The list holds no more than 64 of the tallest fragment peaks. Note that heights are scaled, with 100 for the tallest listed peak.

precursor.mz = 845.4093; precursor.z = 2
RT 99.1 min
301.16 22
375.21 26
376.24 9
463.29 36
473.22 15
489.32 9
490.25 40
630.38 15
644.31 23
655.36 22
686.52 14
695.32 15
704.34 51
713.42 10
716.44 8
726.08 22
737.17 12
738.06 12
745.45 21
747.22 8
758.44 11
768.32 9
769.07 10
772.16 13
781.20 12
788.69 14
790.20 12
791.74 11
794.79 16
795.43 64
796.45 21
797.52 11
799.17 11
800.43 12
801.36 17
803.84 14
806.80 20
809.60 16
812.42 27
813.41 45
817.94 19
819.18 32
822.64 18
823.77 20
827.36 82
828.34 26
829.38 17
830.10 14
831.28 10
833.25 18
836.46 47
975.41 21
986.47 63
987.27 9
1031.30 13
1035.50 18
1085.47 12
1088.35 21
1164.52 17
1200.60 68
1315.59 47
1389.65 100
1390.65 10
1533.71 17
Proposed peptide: [+229.1629]-APQESEDVDDVTR, 99%
Formula: C66[13C]4H113N18[15N]O29
Calculated monoisotopic mass: 1688.8056 Da
Mass error: -0.9 ppm
Intensity explained: 41%
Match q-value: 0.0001
Protein match: RNA-binding motif protein, X-linked 2 (Rbmx2, B0BN49)
Residues: 117-129
Residues the ladder does not order: P2-Q3, S5-D7, V11-R13
Labelled peaks:
301.16 22 [b1]
375.21 26 [y3]
376.24 9 [y3 13C]
463.29 36 [none]
473.22 15 [y4-NH3]
489.32 9 [none]
490.25 40 [y4]
630.38 15 [none]
644.31 23 [none]
655.36 22 [b4]
686.52 14 [none]
695.32 15 [y12 2+]
704.34 51 [y6]
713.42 10 [none]
716.44 8 [none]
726.08 22 [none]
737.17 12 [none]
738.06 12 [none]
745.45 21 [none]
747.22 8 [none]
758.44 11 [none]
768.32 9 [none]
769.07 10 [none]
772.16 13 [none]
781.20 12 [none]
788.69 14 [none]
790.20 12 [none]
791.74 11 [none]
794.79 16 [none]
795.43 64 [none]
796.45 21 [none]
797.52 11 [none]
799.17 11 [none]
800.43 12 [none]
801.36 17 [y7-H2O]
803.84 14 [none]
806.80 20 [none]
809.60 16 [none]
812.42 27 [none]
813.41 45 [none]
817.94 19 [none]
819.18 32 [none]
822.64 18 [none]
823.77 20 [none]
827.36 82 [none]
828.34 26 [none]
829.38 17 [none]
830.10 14 [none]
831.28 10 [none]
833.25 18 [none]
836.46 47 [p-H2O 2+]
975.41 21 [none]
986.47 63 [b7]
987.27 9 [none]
1031.30 13 [none]
1035.50 18 [y9]
1085.47 12 [b8]
1088.35 21 [none]
1164.52 17 [y10]
1200.60 68 [b9]
1315.59 47 [b10]
1389.65 100 [y12]
1390.65 10 [y12 13C]
1533.71 17 [none]

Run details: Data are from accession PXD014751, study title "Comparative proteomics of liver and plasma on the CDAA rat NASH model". Derived from Rattus norvegicus. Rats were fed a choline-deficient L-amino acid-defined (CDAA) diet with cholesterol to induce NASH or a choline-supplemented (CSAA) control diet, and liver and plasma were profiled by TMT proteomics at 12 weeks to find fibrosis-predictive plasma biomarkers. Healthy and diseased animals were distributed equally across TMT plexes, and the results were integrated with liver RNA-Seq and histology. Sample conditions: strain: Han Wistar (RjHan:WI); time: 12 weeks on diet; diet: CDAA and CSAA animals mixed in one TMT plex. The digesting enzyme was trypsin. Peptides were fragmented with CID and the spectra were recorded on Orbitrap Fusion Lumos. MS2 resolution: low (0.5 m/z tolerance).